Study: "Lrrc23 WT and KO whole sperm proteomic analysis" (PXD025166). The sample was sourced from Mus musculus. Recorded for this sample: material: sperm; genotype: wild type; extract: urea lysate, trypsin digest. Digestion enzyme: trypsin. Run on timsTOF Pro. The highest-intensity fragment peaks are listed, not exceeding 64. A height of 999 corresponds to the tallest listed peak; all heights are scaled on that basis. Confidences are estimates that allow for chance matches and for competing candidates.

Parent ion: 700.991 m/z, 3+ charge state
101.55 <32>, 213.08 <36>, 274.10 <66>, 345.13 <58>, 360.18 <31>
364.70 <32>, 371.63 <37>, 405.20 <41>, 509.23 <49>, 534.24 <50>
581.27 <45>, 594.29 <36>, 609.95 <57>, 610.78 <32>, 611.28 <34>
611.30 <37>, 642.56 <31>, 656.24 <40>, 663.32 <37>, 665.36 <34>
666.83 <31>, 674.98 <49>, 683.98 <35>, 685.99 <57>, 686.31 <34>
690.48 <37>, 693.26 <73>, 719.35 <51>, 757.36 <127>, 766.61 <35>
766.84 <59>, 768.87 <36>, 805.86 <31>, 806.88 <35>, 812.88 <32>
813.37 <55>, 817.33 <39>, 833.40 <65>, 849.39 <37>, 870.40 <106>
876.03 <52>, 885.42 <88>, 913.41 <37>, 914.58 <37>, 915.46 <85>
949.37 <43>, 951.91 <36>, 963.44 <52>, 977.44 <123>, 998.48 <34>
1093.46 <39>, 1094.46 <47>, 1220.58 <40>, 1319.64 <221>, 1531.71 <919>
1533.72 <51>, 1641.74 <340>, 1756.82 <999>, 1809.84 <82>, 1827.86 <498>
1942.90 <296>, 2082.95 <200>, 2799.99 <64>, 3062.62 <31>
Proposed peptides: {"[+57.0215]-TDAPQPDVKDEEGKEEEK": "likely", "TD[+57.0215]APQPDVKDEEGKEEEK": "unlikely"}
Positional isomers that this scan does not fully resolve.
Assigned peaks (top candidate): b2 274.10 | y6 2+ 360.18 | y3 405.20 | y4 534.24 | y16 3+ 609.95 | y10 2+ 610.78 | int PQPDVK 665.36 | y6 719.35 | y13-H2O 2+ 757.36 | y15-NH3 2+ 870.40 | b16 2+ 913.41 | y17-NH3 2+ 963.44 | y8 977.44 | y10 1220.58 | y11 1319.64 | y13 1531.71 | y14-H2O 1641.74 | y15 1756.82 | y16-H2O 1809.84 | y16 1827.86 | y17 1942.90